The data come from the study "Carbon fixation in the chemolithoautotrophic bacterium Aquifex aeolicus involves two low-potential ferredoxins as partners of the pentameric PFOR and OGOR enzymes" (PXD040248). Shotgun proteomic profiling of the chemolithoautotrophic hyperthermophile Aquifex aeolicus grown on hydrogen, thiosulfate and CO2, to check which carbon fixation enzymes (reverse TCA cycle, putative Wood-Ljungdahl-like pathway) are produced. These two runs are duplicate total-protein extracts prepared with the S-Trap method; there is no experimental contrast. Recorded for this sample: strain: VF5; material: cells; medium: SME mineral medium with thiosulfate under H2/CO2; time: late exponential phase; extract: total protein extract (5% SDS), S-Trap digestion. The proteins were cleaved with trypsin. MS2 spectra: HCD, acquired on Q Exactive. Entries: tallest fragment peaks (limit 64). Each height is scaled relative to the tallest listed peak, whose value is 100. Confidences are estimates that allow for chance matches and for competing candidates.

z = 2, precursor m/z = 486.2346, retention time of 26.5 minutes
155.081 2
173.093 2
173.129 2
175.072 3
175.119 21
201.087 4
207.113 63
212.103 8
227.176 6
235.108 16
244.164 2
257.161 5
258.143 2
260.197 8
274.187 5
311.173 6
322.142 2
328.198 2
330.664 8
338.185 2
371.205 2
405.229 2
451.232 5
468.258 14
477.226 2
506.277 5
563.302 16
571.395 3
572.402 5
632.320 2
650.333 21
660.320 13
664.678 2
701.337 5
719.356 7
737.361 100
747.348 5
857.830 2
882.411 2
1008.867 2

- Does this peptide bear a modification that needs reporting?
  No, none.

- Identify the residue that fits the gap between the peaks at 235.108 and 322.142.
  The spacing comes out at 87.034. That corresponds to serine (S), residue mass 87.032.

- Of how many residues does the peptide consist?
  Residue count: 9.

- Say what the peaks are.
  y1 +R: 175.119
y2 +V: 274.187
y3 +M: 405.229
y4 +T: 506.277
y5 +G: 563.302
y6 +S: 650.333
y7 +S: 737.361
b2 +AY: 235.108
b3 +S: 322.142
y2-NH3: 257.161
y6-H2O: 632.320
y7-H2O: 719.356
y8-H2O: 882.411
a2: 207.113
p-H2O²⁺: 477.226
internal-SS: 175.072

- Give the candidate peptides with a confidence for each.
  AYSSGTMVR
ID confidence: almost certain

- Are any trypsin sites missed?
  It has none.

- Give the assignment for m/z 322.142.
  m/z 322.142: b3, the first 3 residues (AYS), charge 1+.

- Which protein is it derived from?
  Hydrogenase large subunit (mbhL2, O67092), residues 30 to 38.